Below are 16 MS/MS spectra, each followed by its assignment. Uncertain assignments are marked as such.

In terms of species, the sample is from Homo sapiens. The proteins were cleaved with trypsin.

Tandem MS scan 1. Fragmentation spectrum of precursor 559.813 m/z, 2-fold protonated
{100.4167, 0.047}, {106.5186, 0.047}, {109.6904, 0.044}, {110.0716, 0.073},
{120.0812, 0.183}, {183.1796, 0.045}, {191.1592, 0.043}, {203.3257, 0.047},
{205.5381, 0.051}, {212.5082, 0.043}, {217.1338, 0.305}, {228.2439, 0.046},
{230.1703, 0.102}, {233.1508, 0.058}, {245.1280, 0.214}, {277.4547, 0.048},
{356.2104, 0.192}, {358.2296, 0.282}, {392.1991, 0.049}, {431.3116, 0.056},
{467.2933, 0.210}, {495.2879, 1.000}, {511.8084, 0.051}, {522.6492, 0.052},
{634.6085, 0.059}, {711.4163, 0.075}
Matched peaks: none
Leading candidate: unassigned

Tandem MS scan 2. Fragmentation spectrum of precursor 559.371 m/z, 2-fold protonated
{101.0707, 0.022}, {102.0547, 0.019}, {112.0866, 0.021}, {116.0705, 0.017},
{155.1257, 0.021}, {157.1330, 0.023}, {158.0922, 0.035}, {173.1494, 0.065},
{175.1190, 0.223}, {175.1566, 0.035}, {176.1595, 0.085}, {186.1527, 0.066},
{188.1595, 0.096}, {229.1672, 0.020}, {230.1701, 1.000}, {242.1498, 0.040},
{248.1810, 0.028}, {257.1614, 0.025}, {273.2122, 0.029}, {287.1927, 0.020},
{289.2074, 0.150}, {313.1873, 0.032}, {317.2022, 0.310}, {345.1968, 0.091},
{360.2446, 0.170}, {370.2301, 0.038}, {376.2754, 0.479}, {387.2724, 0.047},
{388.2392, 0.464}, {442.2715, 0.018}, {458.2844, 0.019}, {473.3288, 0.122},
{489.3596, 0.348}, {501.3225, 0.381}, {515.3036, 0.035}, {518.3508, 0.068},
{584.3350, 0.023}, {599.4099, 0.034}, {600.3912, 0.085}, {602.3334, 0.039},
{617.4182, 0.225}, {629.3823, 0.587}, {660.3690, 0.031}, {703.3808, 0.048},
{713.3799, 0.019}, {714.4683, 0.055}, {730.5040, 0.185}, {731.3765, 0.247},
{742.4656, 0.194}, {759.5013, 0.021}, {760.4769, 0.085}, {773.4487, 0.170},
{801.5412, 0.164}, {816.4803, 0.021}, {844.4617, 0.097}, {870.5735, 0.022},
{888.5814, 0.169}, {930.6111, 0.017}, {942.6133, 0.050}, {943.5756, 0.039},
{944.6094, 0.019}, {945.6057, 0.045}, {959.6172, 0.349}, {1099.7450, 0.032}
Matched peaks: none
Leading candidate: none found

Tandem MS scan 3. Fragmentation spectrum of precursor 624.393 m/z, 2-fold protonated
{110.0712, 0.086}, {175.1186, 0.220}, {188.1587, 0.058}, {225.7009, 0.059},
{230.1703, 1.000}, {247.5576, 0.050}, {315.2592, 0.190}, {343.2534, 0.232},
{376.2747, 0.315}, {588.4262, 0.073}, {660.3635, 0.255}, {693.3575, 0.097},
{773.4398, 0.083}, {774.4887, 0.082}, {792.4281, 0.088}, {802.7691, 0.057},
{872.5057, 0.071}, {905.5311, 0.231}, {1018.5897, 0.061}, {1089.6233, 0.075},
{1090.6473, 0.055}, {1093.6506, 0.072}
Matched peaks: none
Leading candidate: no confident match

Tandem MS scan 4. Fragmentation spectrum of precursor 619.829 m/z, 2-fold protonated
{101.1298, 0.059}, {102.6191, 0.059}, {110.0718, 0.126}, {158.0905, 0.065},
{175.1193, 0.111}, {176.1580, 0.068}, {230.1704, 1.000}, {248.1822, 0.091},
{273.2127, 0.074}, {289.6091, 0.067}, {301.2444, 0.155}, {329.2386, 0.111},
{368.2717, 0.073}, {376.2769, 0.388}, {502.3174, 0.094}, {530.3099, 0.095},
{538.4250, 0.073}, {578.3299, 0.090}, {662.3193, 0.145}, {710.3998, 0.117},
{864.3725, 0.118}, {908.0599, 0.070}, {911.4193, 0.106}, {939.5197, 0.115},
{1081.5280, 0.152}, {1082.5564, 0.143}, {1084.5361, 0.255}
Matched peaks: none
Leading candidate: no reliable match

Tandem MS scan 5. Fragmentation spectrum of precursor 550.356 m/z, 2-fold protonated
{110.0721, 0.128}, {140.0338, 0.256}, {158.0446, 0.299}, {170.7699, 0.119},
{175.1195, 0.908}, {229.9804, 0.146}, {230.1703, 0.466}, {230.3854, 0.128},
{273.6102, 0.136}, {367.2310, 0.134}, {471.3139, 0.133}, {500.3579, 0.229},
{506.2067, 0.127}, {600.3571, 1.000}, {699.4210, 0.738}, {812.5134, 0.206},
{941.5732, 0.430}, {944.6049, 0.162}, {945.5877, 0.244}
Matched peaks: y1 +R (175.1195), y4 +VLI (500.3579), b3 +(+229.16)-GAI (471.3139), b4 +E (600.3571), b5 +V (699.4210), b6 +L (812.5134), cleaved tag (230.1703)
Leading candidate: (+229.16)-GAIEVLIR
ID confidence: 0.80
Alternative assignments: nothing close

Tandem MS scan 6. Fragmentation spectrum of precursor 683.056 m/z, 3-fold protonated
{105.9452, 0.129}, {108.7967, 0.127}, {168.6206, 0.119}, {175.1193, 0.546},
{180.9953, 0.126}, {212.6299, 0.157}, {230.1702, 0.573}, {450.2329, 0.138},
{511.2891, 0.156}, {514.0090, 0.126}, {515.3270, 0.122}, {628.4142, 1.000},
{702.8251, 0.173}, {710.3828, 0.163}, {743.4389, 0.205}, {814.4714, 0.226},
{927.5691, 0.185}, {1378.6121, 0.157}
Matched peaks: y1 +R (175.1193), y5 (515.3270), y6 +L (628.4142), y7 +D (743.4389), y8 +A (814.4714), y9 +I (927.5691), b9^2+ (710.3828), cleaved tag (230.1702)
Leading candidate: (+229.16)-K(+229.16)NGMC(+57.02)AIADLGLAVR
ID confidence: 0.90
Alternative assignments: nothing close
Protein: Activin receptor type-1B (ACVR1B, P36896)

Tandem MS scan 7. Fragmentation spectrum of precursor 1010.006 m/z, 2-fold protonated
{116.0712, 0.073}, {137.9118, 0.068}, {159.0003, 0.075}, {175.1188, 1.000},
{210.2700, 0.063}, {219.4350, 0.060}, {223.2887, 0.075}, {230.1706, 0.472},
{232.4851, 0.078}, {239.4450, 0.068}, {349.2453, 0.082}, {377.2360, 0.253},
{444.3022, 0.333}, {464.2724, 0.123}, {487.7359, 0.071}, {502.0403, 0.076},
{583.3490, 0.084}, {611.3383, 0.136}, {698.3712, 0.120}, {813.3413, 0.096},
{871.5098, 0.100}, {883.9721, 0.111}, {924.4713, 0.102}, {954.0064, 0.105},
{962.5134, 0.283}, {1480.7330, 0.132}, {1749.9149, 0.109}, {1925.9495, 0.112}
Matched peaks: none
Leading candidate: unknown

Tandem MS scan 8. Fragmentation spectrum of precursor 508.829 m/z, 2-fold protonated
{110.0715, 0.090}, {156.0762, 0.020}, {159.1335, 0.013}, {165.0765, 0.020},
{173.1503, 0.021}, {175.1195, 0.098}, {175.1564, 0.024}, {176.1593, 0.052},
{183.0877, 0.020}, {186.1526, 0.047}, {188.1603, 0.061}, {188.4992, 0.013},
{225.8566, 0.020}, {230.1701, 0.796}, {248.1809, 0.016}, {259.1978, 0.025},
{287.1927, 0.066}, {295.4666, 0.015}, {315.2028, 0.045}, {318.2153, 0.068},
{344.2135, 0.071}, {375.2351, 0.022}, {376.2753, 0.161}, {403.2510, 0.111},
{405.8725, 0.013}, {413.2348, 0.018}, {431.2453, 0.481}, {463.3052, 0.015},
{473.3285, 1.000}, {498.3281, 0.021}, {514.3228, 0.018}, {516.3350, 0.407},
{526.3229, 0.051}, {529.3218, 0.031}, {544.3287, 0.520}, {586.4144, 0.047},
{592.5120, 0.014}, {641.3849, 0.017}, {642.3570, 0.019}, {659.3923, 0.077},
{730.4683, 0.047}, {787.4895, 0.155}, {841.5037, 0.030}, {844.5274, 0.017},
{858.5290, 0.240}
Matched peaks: none
Leading candidate: unknown

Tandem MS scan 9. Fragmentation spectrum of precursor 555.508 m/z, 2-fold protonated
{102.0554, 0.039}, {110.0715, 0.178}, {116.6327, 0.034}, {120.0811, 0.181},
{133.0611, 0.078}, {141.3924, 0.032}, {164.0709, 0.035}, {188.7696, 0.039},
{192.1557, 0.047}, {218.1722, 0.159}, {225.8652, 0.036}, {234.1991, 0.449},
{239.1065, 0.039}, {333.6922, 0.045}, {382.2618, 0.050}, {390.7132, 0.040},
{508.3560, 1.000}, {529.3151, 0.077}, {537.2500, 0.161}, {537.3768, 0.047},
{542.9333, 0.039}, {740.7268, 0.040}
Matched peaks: none
Leading candidate: unassigned

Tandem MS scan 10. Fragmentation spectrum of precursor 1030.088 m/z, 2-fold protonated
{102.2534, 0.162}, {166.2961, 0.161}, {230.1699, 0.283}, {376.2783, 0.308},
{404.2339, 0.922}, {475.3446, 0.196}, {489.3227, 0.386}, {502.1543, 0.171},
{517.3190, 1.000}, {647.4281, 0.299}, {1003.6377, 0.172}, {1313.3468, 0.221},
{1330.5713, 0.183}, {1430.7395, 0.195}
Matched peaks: y1 +K(+229.16) (376.2783), y2 +V (475.3446), y4 +AT (647.4281), b2 +(+229.16)-SS (404.2339), b3 +L (517.3190), a3 (489.3227), cleaved tag (230.1699)
Leading candidate: (+229.16)-SSLPPVLGTESDATVK(+229.16)
ID confidence: 0.90
Alternative assignments: nothing close
Protein: Myosin light chain kinase, smooth muscle (MYLK, Q15746)

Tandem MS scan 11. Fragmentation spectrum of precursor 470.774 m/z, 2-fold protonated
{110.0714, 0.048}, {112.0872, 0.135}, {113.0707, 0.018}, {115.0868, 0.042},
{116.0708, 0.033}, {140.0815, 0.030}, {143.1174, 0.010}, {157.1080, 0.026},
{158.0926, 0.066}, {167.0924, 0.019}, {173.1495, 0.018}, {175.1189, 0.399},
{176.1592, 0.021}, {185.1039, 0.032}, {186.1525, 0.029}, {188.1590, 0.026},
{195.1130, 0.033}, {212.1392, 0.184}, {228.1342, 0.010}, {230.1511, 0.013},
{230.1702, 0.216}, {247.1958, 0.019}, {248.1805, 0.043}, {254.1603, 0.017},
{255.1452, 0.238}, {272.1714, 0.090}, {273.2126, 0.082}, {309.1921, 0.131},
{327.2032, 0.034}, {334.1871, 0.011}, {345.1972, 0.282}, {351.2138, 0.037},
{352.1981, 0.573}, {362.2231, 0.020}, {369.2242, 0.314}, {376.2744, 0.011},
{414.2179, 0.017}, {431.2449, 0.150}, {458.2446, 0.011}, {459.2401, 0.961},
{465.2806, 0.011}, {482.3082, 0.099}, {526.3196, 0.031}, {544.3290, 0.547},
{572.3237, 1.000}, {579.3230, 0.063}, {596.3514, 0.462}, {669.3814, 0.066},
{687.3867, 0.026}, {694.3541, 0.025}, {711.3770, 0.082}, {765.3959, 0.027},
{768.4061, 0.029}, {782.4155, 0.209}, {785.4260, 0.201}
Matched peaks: y1 +R (175.1189), y2 +P (272.1714), y3 +P (369.2242), y4 +I (482.3082), y6 +GG (596.3514), b1 +(+229.16)-D (345.1972), b3 +GG (459.2401), b4 +I (572.3237), b5 +P (669.3814), y1-H2O (157.1080), y1-NH3 (158.0926), y2-H2O (254.1603), y2-NH3 (255.1452), y3-H2O (351.2138), y3-NH3 (352.1981), y4-NH3 (465.2806), y6-NH3 (579.3230), a3 (431.2449), a4 (544.3290), internal PP (195.1130), internal GGI (228.1342), R-NH3 immonium (112.0872), cleaved tag (230.1702)
Leading candidate: (+229.16)-DGGIPPR
ID confidence: 0.80
Alternative assignments: nothing close

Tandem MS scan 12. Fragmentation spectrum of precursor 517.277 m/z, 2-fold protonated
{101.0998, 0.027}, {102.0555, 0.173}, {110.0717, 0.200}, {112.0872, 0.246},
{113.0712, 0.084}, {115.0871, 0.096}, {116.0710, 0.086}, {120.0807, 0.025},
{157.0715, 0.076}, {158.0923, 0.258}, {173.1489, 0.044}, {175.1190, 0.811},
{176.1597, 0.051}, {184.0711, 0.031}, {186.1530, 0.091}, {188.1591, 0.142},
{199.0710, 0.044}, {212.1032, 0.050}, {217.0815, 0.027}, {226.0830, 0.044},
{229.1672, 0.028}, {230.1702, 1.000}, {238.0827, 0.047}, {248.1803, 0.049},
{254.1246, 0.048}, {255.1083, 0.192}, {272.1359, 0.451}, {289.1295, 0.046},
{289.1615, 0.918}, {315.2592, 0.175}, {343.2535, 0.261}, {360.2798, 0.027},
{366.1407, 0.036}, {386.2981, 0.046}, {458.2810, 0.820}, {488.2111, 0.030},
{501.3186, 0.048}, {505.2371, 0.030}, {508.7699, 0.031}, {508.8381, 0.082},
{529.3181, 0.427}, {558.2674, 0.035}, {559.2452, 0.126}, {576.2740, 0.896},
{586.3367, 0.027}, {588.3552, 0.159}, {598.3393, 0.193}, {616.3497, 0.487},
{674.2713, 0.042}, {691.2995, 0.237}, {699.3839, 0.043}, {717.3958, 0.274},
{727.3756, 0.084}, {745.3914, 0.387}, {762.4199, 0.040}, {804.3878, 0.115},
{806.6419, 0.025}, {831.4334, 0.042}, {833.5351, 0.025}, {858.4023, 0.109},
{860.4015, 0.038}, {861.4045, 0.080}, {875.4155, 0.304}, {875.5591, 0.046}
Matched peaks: y1 +R (175.1190), y2 +N (289.1615), y4 +SE (505.2371), y5 +A (576.2740), y6 +D (691.2995), b1 +(+229.16)-L (343.2535), b2 +D (458.2810), b3 +A (529.3181), b4 +S (616.3497), b5 +E (745.3914), y1-NH3 (158.0923), y2-NH3 (272.1359), y4-NH3 (488.2111), y5-H2O (558.2674), y5-NH3 (559.2452), y6-NH3 (674.2713), b4-H2O (598.3393), b5-H2O (727.3756), a1 (315.2592), a3 (501.3186), a4 (588.3552), a5 (717.3958), internal SE-H2O (199.0710), internal SE (217.0815), E immonium (102.0555), R-NH3 immonium (112.0872), cleaved tag (230.1702)
Leading candidate: (+229.16)-LDASENR
ID confidence: 0.90
Alternative assignments: nothing close
Protein: AF4/FMR2 family member 1 (AFF1, P51825)

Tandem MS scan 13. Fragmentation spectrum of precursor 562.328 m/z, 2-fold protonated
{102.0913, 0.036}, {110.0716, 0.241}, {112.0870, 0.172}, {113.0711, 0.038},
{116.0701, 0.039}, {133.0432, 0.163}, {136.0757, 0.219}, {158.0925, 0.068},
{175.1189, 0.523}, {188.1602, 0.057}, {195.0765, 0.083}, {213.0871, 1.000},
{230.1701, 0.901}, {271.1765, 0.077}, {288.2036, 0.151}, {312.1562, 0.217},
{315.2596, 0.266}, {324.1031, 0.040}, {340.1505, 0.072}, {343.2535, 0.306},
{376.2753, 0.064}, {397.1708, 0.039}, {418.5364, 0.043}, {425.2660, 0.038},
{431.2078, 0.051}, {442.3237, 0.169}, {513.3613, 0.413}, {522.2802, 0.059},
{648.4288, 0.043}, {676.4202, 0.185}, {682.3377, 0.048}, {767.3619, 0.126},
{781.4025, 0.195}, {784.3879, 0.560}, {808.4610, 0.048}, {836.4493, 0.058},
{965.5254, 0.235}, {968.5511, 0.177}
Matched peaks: y1 +R (175.1189), y2 +L (288.2036), y5 +AYC(+57.02) (682.3377), y6 +V (781.4025), b1 +(+229.16)-L (343.2535), b2 +V (442.3237), b3 +A (513.3613), b4 +Y (676.4202), b5 +C(+57.02) (836.4493), y1-NH3 (158.0925), y2-NH3 (271.1765), y3-NH3 (431.2078), a1 (315.2596), a4 (648.4288), a5 (808.4610), R-NH3 immonium (112.0870), C(cam) immonium (133.0432), Y immonium (136.0757), cleaved tag (230.1701)
Leading candidate: (+229.16)-LVAYC(+57.02)LR
ID confidence: 0.85
Alternative assignments: nothing close
Protein: Serine/threonine-protein kinase 16 (STK16, O75716)

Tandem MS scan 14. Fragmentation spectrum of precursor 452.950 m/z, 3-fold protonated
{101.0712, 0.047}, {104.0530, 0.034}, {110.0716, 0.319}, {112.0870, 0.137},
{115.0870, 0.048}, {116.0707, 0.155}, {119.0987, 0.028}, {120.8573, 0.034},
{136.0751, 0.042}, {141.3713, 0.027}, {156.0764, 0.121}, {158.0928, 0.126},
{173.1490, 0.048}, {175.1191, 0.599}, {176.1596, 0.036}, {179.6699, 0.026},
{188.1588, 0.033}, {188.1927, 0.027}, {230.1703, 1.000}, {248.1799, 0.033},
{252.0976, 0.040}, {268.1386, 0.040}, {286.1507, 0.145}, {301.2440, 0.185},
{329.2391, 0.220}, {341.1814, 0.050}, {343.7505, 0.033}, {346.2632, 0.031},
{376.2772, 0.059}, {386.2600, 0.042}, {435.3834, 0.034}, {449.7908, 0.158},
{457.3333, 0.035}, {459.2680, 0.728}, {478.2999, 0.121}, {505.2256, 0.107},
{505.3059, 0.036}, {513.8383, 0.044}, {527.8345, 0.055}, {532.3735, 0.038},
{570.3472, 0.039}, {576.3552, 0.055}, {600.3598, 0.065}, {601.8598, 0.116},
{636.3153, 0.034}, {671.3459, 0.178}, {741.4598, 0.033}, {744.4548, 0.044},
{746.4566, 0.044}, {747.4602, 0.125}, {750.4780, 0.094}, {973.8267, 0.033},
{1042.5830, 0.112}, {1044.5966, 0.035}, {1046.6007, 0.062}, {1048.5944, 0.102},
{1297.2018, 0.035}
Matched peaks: none
Leading candidate: no reliable match

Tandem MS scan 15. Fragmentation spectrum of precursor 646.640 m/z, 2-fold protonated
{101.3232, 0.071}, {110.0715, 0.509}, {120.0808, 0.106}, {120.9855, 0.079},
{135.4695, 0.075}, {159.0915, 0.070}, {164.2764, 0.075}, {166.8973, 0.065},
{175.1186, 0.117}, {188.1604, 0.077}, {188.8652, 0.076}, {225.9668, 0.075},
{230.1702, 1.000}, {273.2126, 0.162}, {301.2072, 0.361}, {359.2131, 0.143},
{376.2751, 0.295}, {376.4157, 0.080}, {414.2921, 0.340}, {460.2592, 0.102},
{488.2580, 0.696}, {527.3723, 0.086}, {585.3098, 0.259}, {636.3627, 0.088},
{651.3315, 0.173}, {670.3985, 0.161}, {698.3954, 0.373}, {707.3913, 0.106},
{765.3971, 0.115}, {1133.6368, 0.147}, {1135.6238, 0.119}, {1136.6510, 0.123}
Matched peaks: none
Leading candidate: not identified

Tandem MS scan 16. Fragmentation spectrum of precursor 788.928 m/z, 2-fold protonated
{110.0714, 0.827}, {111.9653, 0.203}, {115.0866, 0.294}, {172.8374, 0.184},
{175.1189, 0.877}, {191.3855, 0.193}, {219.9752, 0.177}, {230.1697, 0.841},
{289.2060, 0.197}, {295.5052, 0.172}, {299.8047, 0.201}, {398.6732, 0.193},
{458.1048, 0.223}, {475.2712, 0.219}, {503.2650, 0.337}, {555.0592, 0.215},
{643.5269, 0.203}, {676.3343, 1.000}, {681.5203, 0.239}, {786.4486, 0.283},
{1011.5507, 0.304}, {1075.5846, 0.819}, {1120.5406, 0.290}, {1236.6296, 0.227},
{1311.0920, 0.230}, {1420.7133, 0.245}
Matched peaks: none
Leading candidate: unknown